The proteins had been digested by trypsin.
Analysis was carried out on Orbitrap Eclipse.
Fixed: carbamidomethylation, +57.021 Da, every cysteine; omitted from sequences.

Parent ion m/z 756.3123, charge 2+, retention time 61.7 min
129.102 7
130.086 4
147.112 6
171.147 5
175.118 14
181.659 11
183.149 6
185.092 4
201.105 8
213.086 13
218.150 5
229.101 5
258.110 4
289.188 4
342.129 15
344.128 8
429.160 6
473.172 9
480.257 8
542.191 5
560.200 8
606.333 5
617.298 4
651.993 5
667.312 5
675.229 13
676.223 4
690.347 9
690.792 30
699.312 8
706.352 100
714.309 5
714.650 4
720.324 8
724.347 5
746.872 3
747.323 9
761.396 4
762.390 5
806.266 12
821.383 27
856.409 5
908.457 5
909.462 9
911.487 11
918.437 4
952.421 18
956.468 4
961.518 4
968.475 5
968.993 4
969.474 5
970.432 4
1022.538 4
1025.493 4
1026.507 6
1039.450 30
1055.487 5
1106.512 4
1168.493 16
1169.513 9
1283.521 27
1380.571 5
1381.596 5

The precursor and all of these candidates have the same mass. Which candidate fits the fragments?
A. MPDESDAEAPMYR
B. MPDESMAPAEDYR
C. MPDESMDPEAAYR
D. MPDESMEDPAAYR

The answer is C, MPDESMDPEAAYR.

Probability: 0.99
Explained peaks: 706.352 y6, 690.792 y12++, 1039.450 y9, 821.383 y7, 1283.521 y11, 952.421 y8, 1168.493 y10, 342.129 internal PDE, 175.118 y1, 675.229 internal PDESMD, 213.086 internal PD, 806.266 b7, 473.172 b4, 480.257 y4, 560.200 b5, 344.128 b3, 201.105 a2, 429.160 internal PDES, 1380.571 y12, 229.101 b2, 542.191 b5-H2O, 185.092 internal PD-CO